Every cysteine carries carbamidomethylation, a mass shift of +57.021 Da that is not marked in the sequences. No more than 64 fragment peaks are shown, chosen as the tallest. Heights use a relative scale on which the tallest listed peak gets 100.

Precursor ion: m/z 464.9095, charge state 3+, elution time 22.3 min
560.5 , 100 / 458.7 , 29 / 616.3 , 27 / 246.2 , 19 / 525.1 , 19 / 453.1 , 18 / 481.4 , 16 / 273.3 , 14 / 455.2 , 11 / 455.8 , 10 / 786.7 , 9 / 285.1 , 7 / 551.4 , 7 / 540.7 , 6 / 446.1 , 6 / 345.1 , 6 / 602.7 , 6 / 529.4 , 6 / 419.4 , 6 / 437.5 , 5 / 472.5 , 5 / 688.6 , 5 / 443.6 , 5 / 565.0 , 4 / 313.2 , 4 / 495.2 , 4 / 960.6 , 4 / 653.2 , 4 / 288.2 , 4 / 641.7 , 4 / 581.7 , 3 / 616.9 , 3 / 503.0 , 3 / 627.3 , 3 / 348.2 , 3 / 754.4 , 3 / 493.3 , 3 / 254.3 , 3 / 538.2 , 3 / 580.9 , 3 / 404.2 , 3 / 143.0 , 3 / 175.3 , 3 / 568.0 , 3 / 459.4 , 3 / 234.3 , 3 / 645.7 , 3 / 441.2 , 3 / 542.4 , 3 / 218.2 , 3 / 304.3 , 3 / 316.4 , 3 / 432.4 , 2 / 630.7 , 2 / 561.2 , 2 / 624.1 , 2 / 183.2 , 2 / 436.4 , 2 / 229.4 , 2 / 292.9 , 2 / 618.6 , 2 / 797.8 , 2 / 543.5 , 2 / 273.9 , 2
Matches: {"CLASSLTDLKER": 0.99}
Elemental formula: C57H101N17O21S; Monoisotopic mass: 1391.7079 Da; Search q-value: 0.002; Residues the ladder does not order: S4-D8, L9-E11
Annotated peaks:
175.3	y1
246.2	a2
273.3	y4 2+
345.1	b3
481.4	y8 2+ or b9 2+
525.1	y9 2+
560.5	y10 2+
616.9	y11 2+

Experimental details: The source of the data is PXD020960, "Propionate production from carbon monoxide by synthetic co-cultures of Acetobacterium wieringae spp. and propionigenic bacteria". The study covers Acetobacterium wieringae and Anaerotignum neopropionicum DSM 3847. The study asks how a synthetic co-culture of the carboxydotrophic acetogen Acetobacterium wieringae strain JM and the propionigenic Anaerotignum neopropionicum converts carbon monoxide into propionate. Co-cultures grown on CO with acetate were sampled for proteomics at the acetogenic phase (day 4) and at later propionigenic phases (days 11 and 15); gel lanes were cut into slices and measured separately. Cell pellets lysed in SDS buffer with sonication; 60 µg protein run shortly on SDS-PAGE, lane cut into four slices, reduced, alkylated, in-gel trypsin digested, C18 cleanup; nanoLC C18 reversed phase, LTQ-Orbitrap XL positive mode, data-dependent CID MS/MS, label-free quantitation. Conditions of this sample: strain: Acetobacterium wieringae strain JM + Anaerotignum neopropionicum DSM 3847; material: cell pellet; treatment: carbon monoxide with 20 mM acetate; medium: basal medium with 1 mM formate, 0.1 g/L yeast extract, 20 mM acetate, CO/N2/CO2 (50:30:20) headspace; time: day 4; extract: SDS lysate, in-gel trypsin digest; fraction: gel slice 2. The peptides come from proteins digested with trypsin. Acquired with CID fragmentation. Low-resolution MS/MS; allow 0.5 m/z on fragment masses.